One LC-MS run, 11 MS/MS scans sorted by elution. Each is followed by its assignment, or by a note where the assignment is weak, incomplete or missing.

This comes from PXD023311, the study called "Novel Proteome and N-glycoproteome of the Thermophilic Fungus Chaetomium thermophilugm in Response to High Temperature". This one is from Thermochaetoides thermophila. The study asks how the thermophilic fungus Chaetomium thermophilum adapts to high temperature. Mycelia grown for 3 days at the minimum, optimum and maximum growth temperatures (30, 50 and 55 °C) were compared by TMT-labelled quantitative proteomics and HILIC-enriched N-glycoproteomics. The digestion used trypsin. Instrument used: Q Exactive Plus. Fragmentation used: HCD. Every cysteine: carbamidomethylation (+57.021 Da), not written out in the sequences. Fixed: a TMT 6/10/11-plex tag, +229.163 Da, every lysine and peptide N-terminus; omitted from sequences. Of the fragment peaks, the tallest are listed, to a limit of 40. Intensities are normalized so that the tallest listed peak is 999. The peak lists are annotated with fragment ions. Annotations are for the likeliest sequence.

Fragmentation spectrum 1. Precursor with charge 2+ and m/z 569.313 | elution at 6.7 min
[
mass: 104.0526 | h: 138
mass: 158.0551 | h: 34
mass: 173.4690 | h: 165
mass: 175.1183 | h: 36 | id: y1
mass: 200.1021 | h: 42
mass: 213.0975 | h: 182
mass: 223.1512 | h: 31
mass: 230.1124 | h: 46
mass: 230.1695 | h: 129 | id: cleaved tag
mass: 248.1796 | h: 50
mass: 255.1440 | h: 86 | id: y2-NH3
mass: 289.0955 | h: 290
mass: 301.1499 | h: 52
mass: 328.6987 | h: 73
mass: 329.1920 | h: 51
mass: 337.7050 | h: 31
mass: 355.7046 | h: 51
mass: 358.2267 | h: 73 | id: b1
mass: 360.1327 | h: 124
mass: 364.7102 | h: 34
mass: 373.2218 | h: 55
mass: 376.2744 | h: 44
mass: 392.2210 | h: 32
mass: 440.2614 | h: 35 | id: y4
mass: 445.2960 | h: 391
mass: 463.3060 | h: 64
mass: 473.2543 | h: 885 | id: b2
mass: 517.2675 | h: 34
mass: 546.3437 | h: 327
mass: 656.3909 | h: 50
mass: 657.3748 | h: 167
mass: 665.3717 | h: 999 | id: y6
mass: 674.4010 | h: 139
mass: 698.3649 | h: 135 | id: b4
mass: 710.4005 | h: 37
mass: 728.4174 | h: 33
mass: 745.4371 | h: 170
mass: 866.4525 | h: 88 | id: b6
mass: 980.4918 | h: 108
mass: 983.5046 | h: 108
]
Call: QDPQPAPR
Conf.: 65%
Precursor neutral mass: 1136.611 Da

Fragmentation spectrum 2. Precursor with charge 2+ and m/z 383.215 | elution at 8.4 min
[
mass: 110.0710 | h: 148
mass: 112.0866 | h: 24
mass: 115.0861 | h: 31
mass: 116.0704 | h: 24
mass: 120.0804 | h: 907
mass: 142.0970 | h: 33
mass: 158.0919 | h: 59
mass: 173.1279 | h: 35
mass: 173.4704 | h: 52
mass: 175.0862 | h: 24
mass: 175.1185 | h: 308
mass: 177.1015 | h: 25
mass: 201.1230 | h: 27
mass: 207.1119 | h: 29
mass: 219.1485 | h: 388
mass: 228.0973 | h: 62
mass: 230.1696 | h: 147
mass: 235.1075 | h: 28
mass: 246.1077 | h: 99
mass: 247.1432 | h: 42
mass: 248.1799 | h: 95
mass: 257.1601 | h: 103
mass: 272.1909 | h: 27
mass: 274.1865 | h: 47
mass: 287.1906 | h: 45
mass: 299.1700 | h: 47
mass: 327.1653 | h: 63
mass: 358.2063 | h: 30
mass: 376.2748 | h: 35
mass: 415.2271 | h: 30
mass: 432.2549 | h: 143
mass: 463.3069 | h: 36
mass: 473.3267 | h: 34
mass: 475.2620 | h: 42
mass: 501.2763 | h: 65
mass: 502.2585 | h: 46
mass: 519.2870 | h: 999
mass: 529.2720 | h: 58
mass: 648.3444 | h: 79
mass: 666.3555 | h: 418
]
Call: not identified
Precursor neutral mass: 764.415 Da

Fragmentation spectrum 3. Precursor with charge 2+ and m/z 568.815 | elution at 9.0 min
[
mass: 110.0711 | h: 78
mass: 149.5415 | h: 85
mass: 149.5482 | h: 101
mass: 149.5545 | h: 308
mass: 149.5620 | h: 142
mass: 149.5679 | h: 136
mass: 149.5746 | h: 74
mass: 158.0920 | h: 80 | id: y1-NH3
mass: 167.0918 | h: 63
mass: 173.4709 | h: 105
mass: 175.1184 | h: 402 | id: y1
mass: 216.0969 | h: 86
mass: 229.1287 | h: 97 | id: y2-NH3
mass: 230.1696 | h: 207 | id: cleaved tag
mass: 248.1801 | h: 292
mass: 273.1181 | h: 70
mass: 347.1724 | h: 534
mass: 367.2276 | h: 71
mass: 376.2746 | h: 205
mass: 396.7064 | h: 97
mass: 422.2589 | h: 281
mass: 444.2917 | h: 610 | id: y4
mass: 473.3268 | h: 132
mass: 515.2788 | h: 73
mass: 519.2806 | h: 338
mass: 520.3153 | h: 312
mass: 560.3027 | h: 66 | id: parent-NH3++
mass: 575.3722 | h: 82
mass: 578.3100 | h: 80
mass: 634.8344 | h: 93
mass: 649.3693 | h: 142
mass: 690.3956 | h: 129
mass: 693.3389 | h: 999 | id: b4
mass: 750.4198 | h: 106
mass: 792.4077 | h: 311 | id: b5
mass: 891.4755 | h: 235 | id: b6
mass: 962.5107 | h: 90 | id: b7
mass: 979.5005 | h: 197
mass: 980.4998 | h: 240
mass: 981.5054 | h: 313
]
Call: DYANVVAR
Conf.: 50%
Precursor neutral mass: 1135.615 Da

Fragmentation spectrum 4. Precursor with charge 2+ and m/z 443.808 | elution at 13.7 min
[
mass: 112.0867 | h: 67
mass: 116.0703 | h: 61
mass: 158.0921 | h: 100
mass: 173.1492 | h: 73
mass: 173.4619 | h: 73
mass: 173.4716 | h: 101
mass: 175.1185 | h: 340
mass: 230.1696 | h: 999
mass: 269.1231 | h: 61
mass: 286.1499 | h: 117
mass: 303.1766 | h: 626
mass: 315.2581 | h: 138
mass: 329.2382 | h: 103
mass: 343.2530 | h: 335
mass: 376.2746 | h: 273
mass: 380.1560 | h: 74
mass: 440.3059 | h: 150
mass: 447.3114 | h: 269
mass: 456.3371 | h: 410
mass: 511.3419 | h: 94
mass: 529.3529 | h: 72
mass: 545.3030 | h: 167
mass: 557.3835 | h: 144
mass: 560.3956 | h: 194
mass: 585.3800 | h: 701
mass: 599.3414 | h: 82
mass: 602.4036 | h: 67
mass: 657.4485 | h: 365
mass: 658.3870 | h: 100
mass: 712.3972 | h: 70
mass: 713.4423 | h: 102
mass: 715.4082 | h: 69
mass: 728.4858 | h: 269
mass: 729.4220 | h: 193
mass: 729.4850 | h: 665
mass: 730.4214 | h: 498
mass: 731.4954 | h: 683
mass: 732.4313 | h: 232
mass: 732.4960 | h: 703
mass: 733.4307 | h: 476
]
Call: no confident match
Precursor neutral mass: 885.601 Da

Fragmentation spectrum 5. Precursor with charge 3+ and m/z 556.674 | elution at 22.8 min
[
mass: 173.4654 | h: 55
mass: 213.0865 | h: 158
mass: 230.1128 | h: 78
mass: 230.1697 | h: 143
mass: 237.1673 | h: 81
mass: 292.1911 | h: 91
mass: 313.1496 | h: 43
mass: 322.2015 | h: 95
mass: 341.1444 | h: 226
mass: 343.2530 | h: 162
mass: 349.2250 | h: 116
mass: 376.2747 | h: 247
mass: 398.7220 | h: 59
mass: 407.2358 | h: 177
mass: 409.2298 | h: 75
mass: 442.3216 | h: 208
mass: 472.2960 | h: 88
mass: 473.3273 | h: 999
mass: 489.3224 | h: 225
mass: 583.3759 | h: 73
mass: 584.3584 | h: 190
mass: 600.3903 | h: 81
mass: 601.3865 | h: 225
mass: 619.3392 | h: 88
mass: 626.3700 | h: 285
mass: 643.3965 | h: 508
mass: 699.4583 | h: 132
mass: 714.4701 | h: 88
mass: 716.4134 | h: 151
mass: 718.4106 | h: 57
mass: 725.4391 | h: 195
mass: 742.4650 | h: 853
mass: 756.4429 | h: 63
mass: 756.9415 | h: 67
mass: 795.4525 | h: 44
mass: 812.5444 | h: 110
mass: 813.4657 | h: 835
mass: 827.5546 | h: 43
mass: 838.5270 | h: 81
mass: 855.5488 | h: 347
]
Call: unidentified
Precursor neutral mass: 1667.000 Da

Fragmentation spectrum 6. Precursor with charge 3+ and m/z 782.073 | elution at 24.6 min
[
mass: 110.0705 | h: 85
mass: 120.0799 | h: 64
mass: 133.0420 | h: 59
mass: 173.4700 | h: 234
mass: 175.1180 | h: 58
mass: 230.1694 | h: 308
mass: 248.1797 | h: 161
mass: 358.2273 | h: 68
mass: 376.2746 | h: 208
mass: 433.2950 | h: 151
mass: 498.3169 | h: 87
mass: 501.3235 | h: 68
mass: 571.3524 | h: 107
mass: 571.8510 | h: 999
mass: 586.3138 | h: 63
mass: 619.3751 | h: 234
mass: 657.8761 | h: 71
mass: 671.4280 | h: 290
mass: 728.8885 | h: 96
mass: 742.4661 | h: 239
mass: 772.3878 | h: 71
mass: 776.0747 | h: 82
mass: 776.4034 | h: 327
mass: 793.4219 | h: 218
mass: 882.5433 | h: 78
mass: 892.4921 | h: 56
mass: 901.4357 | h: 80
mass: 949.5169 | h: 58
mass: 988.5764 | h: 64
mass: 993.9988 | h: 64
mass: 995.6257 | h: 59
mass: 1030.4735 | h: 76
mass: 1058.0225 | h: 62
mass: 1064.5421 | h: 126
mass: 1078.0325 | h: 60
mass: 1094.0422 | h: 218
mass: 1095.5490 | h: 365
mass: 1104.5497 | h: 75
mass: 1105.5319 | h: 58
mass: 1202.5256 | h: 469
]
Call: no reliable match
Precursor neutral mass: 2343.197 Da

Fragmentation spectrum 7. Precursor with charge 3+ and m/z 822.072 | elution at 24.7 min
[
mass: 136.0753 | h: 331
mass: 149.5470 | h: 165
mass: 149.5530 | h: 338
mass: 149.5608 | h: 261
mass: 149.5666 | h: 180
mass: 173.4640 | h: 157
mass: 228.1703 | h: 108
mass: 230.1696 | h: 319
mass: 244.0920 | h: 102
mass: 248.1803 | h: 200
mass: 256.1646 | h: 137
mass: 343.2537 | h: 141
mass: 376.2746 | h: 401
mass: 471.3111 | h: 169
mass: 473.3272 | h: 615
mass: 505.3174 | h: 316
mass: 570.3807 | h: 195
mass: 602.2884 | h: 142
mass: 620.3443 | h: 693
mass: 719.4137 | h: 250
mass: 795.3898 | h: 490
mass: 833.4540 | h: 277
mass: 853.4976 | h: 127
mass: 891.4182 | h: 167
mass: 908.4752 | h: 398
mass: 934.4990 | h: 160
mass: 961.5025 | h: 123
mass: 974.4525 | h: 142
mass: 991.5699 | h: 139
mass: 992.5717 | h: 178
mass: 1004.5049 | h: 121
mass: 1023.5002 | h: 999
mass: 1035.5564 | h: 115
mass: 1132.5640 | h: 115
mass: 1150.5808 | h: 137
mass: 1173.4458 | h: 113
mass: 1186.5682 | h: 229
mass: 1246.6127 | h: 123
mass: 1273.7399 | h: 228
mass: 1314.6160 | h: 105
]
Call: unidentified
Precursor neutral mass: 2463.194 Da

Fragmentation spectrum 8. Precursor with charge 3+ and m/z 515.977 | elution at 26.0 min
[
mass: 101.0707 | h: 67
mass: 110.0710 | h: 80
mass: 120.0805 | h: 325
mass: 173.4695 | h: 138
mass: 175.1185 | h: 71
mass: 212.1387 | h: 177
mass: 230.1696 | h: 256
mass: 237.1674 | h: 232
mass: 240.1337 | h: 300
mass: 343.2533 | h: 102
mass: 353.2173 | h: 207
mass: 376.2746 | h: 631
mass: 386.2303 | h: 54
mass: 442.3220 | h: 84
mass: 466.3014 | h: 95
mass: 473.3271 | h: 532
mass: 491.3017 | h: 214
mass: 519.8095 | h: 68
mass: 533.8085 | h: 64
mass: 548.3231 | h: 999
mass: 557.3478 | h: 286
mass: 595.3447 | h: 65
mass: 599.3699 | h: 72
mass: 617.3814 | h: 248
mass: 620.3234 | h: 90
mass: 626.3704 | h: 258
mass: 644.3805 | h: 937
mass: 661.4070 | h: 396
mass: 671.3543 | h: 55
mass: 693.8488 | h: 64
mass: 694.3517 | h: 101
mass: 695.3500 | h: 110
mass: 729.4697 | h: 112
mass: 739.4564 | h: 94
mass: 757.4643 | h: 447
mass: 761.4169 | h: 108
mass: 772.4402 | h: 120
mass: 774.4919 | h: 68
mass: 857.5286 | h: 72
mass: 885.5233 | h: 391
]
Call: none found
Precursor neutral mass: 1544.909 Da

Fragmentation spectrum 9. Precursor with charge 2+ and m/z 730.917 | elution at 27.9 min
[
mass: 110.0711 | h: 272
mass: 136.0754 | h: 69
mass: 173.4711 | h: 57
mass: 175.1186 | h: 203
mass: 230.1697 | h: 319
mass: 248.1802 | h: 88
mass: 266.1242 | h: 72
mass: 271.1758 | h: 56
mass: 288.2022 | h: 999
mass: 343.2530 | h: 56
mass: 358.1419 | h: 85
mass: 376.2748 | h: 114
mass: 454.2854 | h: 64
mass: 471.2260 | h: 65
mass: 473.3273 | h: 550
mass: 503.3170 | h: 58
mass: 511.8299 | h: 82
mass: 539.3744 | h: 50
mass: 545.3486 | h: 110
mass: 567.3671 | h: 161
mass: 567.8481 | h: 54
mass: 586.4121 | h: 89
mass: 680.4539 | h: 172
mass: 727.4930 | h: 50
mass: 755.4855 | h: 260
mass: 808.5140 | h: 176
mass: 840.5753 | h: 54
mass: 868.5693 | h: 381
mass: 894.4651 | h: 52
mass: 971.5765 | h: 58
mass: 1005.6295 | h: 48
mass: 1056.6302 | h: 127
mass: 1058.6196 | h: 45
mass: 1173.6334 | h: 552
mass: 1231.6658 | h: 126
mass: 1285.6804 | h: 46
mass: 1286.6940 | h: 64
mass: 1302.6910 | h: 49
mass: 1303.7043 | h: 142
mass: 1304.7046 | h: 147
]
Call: no confident match
Precursor neutral mass: 1459.819 Da

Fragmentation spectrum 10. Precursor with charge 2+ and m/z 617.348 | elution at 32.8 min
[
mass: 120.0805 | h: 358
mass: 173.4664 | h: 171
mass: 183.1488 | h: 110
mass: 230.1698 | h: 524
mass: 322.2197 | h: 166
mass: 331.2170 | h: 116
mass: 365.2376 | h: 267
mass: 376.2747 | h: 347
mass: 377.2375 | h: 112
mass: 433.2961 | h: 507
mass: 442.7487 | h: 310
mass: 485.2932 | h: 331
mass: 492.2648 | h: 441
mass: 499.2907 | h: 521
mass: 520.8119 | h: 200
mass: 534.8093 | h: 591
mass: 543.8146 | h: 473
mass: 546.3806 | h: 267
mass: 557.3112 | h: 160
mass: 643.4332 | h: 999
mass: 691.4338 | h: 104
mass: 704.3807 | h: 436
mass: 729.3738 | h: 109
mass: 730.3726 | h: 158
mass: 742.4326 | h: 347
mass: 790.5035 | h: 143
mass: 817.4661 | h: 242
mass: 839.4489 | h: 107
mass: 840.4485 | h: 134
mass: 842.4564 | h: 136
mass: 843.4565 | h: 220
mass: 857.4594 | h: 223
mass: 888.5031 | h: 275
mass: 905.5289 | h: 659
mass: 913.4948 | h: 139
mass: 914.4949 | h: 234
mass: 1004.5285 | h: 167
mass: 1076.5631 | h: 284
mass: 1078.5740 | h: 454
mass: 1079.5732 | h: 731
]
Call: no reliable match
Precursor neutral mass: 1232.681 Da

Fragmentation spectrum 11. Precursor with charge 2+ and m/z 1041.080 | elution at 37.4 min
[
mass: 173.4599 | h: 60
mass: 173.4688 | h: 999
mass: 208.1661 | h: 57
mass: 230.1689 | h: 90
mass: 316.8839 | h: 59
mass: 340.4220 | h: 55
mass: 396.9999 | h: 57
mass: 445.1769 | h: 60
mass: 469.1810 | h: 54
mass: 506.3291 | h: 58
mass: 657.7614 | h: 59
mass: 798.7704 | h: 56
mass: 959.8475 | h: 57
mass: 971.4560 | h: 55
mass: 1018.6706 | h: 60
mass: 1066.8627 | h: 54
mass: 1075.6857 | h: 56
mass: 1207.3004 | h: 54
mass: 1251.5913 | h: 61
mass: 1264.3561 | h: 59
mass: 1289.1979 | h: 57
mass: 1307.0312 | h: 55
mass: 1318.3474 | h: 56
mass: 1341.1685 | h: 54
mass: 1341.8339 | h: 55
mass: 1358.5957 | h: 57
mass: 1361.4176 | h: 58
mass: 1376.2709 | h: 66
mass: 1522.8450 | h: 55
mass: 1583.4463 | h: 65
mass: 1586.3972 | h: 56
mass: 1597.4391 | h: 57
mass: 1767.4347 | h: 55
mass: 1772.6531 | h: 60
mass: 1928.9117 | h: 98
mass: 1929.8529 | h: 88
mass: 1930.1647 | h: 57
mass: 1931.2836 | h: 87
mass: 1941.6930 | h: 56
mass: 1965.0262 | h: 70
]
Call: no reliable match
Precursor neutral mass: 2080.145 Da